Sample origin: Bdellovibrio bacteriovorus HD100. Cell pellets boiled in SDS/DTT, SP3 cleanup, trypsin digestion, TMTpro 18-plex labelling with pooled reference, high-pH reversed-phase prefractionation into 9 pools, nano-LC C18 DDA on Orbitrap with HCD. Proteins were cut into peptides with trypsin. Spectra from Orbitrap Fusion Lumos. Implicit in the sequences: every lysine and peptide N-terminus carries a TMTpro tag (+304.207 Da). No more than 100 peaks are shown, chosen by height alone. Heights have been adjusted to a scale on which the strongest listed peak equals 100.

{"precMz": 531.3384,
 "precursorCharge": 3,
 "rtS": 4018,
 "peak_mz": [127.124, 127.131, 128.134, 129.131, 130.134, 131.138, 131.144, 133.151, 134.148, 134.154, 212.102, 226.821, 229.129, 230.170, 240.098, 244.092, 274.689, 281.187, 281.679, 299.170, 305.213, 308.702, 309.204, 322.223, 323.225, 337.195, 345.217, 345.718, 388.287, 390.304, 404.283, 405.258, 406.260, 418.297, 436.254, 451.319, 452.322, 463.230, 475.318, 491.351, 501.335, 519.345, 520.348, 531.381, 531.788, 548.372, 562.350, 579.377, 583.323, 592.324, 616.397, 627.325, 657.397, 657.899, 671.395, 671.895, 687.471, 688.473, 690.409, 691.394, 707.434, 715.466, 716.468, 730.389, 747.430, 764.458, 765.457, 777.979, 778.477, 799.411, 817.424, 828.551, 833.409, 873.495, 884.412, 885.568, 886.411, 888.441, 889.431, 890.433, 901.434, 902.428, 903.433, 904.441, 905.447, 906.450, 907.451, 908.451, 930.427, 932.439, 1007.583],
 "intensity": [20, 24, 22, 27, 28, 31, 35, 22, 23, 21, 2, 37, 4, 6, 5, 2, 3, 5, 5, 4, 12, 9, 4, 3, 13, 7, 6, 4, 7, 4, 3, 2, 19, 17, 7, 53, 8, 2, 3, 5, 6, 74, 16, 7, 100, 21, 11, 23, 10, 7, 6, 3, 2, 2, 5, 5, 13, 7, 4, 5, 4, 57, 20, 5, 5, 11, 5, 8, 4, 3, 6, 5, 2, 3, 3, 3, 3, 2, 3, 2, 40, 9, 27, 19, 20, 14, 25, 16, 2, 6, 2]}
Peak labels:
- y1 +K, 451.32
- y2 +Q, 579.38
- y3 +Q, 707.43
- y4 +G, 764.46
- b1 +T, 406.26
- b2 +L, 519.35
- b3 +P, 616.40
- b4 +V, 715.47
- b5 +L, 828.55
- b6 +G, 885.57
- y2-NH3, 562.35
- y2-NH3^2+, 281.68
- y3-NH3, 690.41
- y4-NH3, 747.43
- b2-H2O, 501.34
- a2, 491.35
- a4, 687.47
- int LGQ, 299.17
- tag ion, 305.21
- reporter, 127.12
- reporter, 127.13
- reporter, 128.13
- reporter, 129.13
- reporter, 130.13
- reporter, 131.14
- reporter, 131.14
- reporter, 133.15
- reporter, 134.15
- reporter, 134.15
- y1 isotope, 452.32
- b2 isotope, 520.35
- a4 isotope, 688.47
- b4 isotope, 716.47
- y4 isotope, 765.46
Best hit: TLPVLGQQK
Chance of being right: 0.99
Modified residues: only the fixed ones; Molecular formula: C60[13C]14H128N14[15N]4O19; Monoisotopic mass: 1590.9954 Da; Precursor error: -1.3 ppm; Bond coverage: 8 of 8; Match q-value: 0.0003; Order taken from the database: none